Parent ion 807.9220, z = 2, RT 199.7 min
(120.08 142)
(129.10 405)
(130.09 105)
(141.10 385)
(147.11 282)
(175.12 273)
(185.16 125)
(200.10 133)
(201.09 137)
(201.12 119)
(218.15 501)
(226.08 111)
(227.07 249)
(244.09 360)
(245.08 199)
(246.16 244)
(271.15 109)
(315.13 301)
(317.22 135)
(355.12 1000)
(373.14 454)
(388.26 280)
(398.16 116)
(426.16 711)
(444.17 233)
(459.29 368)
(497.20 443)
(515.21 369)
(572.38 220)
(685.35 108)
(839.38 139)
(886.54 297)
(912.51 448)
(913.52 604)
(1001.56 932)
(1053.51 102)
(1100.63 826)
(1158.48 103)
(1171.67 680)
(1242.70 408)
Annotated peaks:
- 147.11: y1
- 218.15: y2
- 317.22: y3
- 388.26: y4
- 459.29: y5
- 572.38: y6
- 886.54: y9
- 1001.56: y10
- 1100.63: y11
- 1171.67: y12
- 1242.70: y13
- 245.08: b2
- 373.14: b3
- 444.17: b4
- 515.21: b5
- 129.10: y1-H2O
- 130.09: y1-NH3
- 201.12: y2-NH3
- 227.07: b2-H2O
- 355.12: b3-H2O
- 426.16: b4-H2O
- 497.20: b5-H2O
- 200.10: int QA
- 244.09: int DQ
- 315.13: int DQA
Proposed peptides:
* EDQAAVDSQVIAAVAK: almost certain
Error: +2.1 ppm; Matched intensity: 76%; Protein: Large ribosomal subunit protein eL6 (TRIADDRAFT_37142, B3RMU2); Order not shown by the fragments: E1-D2, S8-V10

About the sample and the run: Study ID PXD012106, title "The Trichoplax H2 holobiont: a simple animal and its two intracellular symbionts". Sampled organism(s): Trichoplax sp. H2. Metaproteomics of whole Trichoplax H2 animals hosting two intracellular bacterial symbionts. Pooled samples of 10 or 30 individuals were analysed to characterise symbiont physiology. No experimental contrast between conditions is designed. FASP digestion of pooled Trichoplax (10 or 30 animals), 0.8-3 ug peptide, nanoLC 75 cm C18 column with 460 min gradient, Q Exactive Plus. Sample conditions: material: whole animals. Peptides were generated by digestion with trypsin. Peptide fragmentation: HCD.